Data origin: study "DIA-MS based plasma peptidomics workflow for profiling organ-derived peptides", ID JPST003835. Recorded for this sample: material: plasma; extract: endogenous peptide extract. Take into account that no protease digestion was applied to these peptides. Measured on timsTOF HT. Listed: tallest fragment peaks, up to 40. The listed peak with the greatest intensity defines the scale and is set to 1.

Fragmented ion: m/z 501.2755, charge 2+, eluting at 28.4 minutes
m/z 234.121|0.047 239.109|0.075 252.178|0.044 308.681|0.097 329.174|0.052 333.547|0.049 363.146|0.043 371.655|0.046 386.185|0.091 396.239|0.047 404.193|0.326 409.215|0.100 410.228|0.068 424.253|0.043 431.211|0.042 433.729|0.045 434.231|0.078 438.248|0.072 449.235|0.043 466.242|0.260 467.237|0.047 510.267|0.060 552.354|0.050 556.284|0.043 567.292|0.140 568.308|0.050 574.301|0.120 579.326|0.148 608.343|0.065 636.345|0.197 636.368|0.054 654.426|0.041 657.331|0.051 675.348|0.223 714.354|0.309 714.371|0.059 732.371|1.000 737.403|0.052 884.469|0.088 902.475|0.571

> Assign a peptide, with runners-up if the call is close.
VGLGTGLHTF 0.99

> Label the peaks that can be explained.
404.193 y3
574.301 y5
675.348 y6
732.371 y7
902.475 y9
386.185 y3-H2O
556.284 y5-H2O
657.331 y6-H2O
329.174 y6-H2O++
714.354 y7-H2O
884.469 y9-H2O